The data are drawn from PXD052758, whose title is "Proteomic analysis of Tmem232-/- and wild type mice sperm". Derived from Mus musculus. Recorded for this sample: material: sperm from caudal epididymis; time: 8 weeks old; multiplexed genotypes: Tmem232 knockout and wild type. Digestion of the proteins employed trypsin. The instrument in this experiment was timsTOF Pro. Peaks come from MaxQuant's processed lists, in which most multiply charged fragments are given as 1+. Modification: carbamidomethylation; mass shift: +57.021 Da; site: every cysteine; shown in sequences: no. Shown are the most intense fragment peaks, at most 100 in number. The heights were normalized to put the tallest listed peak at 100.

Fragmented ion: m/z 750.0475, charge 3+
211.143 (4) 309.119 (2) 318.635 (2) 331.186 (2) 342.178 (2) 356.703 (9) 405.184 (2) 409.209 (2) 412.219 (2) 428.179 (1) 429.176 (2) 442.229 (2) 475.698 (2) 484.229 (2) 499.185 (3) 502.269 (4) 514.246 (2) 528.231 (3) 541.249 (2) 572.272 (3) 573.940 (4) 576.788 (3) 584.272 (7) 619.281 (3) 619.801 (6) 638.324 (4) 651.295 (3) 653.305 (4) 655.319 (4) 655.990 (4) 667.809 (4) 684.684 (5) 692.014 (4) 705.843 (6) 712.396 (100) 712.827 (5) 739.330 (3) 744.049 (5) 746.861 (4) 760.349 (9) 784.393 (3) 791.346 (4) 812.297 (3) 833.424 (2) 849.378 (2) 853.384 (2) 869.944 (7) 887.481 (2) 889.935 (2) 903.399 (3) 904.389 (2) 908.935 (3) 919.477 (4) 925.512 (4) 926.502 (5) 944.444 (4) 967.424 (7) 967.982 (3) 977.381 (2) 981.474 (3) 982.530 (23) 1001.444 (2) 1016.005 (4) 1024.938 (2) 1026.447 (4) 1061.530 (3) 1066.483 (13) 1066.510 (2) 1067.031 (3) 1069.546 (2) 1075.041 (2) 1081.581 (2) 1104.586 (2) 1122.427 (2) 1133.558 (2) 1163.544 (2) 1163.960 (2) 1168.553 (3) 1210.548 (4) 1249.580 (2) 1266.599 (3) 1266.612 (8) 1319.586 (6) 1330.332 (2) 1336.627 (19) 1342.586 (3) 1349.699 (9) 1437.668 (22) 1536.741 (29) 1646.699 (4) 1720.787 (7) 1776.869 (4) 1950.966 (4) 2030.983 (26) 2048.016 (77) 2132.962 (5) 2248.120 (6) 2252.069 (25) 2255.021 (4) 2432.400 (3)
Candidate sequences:
* LSPNTDRDPGNVGNVPLEPTR (almost certain)
Modifications: none
Molecular formula: C94H154N30O34
Backbone bonds with an ion: 9 of 20
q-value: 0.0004
Organism: Mus musculus
Assigned peaks: 211.143 -> int(PL), 356.703 -> y6^2+, 412.219 -> b4, 428.179 -> int(PNTD), 584.272 -> b11^2+, 653.305 -> b13-H2O^2+, 712.396 -> y6, 744.049 -> parent-H2O^3+, 784.393 -> b7, 925.512 -> y8, 982.530 -> y9, 1016.005 -> y19-NH3^2+, 1249.580 -> b12-NH3, 1266.612 -> b12, 1437.668 -> b14, 1536.741 -> b15, 1950.966 -> y18, 2030.983 -> y19-NH3, 2048.016 -> y19, 2248.120 -> parent